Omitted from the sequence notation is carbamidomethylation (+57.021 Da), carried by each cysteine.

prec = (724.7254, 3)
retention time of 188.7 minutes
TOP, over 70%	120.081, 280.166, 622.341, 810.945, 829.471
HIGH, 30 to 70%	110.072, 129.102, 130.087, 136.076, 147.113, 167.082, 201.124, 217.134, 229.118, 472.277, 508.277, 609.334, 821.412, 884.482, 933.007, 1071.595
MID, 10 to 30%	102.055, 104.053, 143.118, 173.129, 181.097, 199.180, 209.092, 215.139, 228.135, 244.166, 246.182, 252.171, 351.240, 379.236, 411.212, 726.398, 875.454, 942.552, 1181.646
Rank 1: (pyro)-QPVPFGLVRFGVAPDHPEVK
ID confidence: 0.99
Alternative assignments: nothing close
Chemical formula: C103H154N26O26
Calculated monoisotopic mass: 2171.1528 Da
Explained intensity: 64%
Protein: NADPH:adrenodoxin oxidoreductase, mitochondrial (FDXR, P22570)
Taxon: Homo sapiens
Precursor neutral mass: 2171.154 Da
Stretches of unproven order: Q1-P2, G6-G11, V12-A13, P14-D15, P17-E18
Ions assigned:
147.113 → y1+
246.182 → y2+
472.277 → y4+
609.334 → y5+
821.412 → y7+
411.212 → y7++
810.945 → y15++
884.482 → y16++
933.007 → y17++
622.341 → y17+++
209.092 → b2+
1181.646 → b11+
129.102 → y1-H2O+
130.087 → y1-NH3+
181.097 → a2+
280.166 → a3+
201.124 → int(EV-CO)
228.135 → int(GVA)
229.118 → int(EV)
102.055 → imm. E
110.072 → imm. H
120.081 → imm. F

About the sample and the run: Material from Homo sapiens was analysed. Experimental condition: method: Q Exactive, LC-MS/MS. The protease used was trypsin. Fragmentation was done with HCD.